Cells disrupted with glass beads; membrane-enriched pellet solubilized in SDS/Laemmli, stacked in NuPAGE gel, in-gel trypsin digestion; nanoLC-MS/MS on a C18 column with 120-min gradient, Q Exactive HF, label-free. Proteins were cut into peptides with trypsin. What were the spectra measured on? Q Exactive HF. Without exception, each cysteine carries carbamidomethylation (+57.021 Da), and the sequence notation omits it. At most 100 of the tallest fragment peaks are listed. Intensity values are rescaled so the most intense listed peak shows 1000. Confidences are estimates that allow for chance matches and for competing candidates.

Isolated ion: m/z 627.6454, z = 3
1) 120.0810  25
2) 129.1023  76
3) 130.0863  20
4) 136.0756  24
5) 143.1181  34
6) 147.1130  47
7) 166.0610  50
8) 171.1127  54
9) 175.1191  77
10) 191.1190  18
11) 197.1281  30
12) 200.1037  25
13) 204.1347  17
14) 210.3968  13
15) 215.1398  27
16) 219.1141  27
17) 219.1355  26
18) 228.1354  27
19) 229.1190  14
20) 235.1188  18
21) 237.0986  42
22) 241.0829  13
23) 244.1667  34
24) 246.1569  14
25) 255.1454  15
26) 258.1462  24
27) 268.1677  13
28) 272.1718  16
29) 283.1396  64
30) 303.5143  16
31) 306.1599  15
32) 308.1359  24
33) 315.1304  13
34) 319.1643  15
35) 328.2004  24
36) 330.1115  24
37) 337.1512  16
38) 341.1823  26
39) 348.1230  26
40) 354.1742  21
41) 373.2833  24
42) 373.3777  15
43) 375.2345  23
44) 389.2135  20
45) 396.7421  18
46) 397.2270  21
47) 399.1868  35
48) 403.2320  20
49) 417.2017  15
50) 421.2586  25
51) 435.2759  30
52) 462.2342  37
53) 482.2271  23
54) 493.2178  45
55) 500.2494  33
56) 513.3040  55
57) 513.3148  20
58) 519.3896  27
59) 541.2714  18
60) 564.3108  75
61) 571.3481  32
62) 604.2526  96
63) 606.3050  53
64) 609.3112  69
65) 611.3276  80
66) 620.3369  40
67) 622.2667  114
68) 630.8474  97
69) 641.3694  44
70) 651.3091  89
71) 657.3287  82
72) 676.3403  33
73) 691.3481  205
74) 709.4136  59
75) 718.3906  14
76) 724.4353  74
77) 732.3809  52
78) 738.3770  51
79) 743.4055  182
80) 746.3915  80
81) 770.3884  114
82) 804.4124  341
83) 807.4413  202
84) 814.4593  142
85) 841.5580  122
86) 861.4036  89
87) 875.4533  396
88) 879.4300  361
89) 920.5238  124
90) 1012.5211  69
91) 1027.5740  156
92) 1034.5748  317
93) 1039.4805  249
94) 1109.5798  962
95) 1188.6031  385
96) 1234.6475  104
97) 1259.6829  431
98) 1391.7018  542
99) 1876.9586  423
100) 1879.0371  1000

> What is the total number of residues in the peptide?
16 residues.

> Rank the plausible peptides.
[Formyl]-HAAGQEPQNIDKEFLR (85%) or other (15%)

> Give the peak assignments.
y1 (175.12) | y3 (435.28) | y4 (564.31) | y6 (807.44) | y7 (920.52) | y8 (1034.57) | y10 (1259.68) | b1 (166.06) | b2 (237.10) | b3 (308.14) | b5 (493.22) | b6 (622.27) | b6-18 (604.25) | imm(F) (120.08)

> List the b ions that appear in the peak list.
b1, b2, b3, b5 and b6.